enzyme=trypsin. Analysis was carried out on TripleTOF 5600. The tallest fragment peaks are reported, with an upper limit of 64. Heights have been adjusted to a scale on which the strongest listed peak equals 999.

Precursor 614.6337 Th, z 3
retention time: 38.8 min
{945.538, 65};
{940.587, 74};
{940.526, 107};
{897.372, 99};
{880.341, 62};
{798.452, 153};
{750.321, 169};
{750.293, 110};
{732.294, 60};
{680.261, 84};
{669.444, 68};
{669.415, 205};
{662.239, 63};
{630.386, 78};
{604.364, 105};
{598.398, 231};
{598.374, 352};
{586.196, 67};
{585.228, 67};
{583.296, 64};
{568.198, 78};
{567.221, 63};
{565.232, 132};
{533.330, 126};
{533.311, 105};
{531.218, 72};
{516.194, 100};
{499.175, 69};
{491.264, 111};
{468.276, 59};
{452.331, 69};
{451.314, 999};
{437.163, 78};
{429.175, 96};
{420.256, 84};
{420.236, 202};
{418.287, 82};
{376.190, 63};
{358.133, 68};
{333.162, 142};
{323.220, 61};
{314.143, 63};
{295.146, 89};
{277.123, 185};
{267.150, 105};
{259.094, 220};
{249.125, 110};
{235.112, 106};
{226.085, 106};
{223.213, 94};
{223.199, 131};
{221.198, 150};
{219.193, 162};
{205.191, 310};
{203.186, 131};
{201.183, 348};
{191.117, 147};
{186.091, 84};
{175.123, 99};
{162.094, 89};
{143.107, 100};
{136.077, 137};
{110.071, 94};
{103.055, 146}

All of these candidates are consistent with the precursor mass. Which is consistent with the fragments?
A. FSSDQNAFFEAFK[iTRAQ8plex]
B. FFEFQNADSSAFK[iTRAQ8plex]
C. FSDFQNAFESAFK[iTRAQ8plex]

Which one? A, FSSDQNAFFEAFK[iTRAQ8plex]. Counting the matched b and y ions gives 10 for A, 4 for B and 4 for C.

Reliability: 99%
Peak labels:
* 235.112 = b(2)
* 314.143 = QNA internal
* 358.133 = DQN internal
* 437.163 = b(4)
* 451.314 = y(1)
* 565.232 = b(5)
* 598.398 = y(2)
* 662.239 = b(6)-NH3
* 669.415 = y(3)
* 732.294 = b(7)-H2O
* 750.293 = b(7)
* 798.452 = y(4)
* 880.341 = b(8)-NH3
* 897.372 = b(8)
* 945.538 = y(5)